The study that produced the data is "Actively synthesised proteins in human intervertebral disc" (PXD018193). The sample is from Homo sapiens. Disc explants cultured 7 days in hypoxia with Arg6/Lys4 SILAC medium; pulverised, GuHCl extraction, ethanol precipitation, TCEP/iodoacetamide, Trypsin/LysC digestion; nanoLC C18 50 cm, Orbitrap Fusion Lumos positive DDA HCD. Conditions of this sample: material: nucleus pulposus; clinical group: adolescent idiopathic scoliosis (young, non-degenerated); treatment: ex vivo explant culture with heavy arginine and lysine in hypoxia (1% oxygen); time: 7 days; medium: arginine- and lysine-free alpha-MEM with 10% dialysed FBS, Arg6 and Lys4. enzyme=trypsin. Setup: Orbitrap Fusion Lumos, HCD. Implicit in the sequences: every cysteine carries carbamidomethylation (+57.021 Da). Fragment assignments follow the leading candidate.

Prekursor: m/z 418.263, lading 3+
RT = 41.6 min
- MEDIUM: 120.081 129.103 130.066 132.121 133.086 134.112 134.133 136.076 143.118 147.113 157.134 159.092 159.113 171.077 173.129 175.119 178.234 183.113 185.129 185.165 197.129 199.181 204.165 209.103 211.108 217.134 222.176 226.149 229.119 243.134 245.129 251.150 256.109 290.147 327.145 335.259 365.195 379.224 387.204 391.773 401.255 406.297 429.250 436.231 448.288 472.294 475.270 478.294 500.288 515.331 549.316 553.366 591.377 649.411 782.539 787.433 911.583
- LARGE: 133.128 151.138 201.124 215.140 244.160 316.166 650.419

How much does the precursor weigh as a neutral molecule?
Result 1251.767 Da; calc: (m/z − 1.00728) × 3.

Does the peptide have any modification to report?
Yes. The peptide carries the following: a SILAC label on K5 and a SILAC label on K11.

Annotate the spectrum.
- imm F, 120.081
- y1-H2O, 133.128
- y1-NH3, 134.112
- y1, 151.138
- y2-H2O, 204.165
- a2, 215.140
- y2, 222.176
- b2, 243.134
- int PFA, 316.166
- y3, 335.259
- y7++, 391.773
- y4, 406.297
- int PFAI, 429.250
- int K[Label:2H(4)]PFA, 448.288
- int PFAIA, 500.288
- y5, 553.366
- y6, 650.419
- y7, 782.539
- y8, 911.583

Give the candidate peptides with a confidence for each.
#1 IEVEK[Label:2H(4)]PFAIAK[Label:2H(4)] | 0.99

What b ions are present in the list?
b2.